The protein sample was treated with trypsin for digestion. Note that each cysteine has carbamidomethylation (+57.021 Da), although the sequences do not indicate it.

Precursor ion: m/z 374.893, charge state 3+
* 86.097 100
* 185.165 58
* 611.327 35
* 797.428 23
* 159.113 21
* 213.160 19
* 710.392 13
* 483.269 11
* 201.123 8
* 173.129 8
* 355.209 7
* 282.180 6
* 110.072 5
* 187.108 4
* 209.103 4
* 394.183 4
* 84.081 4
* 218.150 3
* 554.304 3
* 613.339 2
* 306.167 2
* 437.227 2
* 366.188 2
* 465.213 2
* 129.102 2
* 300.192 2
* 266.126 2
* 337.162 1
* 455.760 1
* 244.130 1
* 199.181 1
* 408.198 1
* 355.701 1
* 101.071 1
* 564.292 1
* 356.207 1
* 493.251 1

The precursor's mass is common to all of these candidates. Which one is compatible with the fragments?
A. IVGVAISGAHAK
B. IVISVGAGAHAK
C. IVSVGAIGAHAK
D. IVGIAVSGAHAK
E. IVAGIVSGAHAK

Final answer: B, IVISVGAGAHAK. How many b and y ions does each candidate match? 5 for A, 11 for B, 6 for C, 5 for D and 5 for E.

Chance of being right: 99%
Peaks accounted for:
- imm. K-NH3, 84.081
- imm. L/I, 86.097
- imm. H, 110.072
- y1-H2O+, 129.102
- int(SV-CO), 159.113
- a2+, 185.165
- int(SV), 187.108
- y2-NH3+, 201.123
- int(AH), 209.103
- b2+, 213.160
- y2+, 218.150
- int(SVG), 244.130
- int(GAH), 266.126
- int(VIS-H2O), 282.180
- int(VIS), 300.192
- y7++, 306.167
- int(AGAH), 337.162
- y3+, 355.209
- y8++, 355.701
- y10++, 455.760
- y5+, 483.269
- y6+, 554.304
- y7+, 611.327
- y8+, 710.392
- y9+, 797.428